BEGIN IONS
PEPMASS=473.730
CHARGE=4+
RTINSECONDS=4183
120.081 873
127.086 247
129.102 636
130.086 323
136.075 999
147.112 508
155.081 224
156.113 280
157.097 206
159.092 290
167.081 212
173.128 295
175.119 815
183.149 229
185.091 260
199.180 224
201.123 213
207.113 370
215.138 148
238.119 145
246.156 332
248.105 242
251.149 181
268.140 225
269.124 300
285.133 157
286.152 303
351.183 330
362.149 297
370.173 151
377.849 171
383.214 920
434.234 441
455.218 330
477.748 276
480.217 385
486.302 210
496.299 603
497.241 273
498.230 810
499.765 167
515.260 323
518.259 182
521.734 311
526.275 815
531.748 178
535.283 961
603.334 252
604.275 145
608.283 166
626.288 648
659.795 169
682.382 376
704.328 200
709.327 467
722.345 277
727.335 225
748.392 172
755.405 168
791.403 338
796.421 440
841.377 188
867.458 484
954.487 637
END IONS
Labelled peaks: y1 +R 175.119 | y2 +A 246.156 | y3 +H 383.214 | y4 +L 496.299 | y5 +W 682.382 | y6 +N 796.421 | y7 +A 867.458 | y7++ 434.234 | y8 +S 954.487 | y8++ 477.748 | y9++ +P 526.275 | y9+++ 351.183 | b2 +ER 286.152 | b4 +PD 498.230 | b5 +Q 626.288 | b6 +T 727.335 | b7 +N 841.377 | b2-H2O 268.140 | b2-NH3 269.124 | b4-H2O 480.217 | b5-H2O 608.283 | b6-H2O 709.327 | int(PS-CO) 157.097 | int(PS-H2O) 167.081 | int(PS) 185.091 | int(LH) 251.149 | int(NPSA) 370.173 | Imm-W 159.092
Candidate: ERPDQTNPSANWLHAR [0.90]
Mods: none
Theoretical neutral mass: 1890.9085 Da
Share of listed intensity explained: 51%
From protein: Homeobox protein Hox-B9 (HOXB9, P17482)
Position in protein: 168-183
Taxon: Homo sapiens

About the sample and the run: Taxonomy: Homo sapiens. Sample conditions: run type: fraction series; strain: HEK293; material: cells; dose: 250 µg peptide; fraction: 06. Protein digestion was performed with trypsin. The fragments were produced by HCD.